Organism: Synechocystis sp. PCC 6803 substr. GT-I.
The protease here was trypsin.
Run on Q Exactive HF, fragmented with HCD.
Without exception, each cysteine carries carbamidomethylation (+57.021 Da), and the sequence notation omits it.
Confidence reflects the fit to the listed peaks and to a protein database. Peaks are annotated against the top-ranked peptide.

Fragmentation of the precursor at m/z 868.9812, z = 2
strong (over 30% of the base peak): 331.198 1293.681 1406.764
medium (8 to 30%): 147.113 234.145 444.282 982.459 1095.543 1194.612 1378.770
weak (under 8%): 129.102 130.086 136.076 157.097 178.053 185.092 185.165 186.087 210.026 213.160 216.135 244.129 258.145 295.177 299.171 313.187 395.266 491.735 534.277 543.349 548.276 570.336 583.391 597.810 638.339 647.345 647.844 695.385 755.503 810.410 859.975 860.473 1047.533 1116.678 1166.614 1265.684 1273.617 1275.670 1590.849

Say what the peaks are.
147.113 → y1+ +K
234.145 → y2+ +S
331.198 → y3+ +P
444.282 → y4+ +I
543.349 → y5+ +V
755.503 → y7+ +IV
695.385 → b6+
810.410 → b7+ +D
982.459 → b9+ +GD
491.735 → b9++
1095.543 → b10+ +I
548.276 → b10++
1194.612 → b11+ +V
597.810 → b11++
1293.681 → b12+ +V
647.345 → b12++
1406.764 → b13+ +I
1590.849 → b15+ +PS
129.102 → y1-H2O+
130.086 → y1-NH3+
216.135 → y2-H2O+
313.187 → y3-H2O+
1275.670 → b12-H2O+
638.339 → b12-H2O++
1166.614 → a11+
1265.684 → a12+
1378.770 → a13+
859.975 → precursor-H2O++
860.473 → precursor-NH3++
157.097 → int(PS-CO)
185.092 → int(PS)
185.165 → int(IV-CO)
213.160 → int(IV)
647.844 → b12++ isotope

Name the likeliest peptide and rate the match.
(pyro)-QNVTLRDGDIVVIPSK
ID confidence: 99%

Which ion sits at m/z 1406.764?
That's b13+ at m/z 1406.764, in other words the first 13 residues (QNVTLRDGDIVVI), charge 1+.

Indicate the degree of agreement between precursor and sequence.
The theoretical m/z is 868.9807, which gives an error of +0.6 ppm.

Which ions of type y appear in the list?
y1, y2, y3, y4, y5 and y7.

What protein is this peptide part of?
GumB protein (gumB, P73198), residues 212 to 227.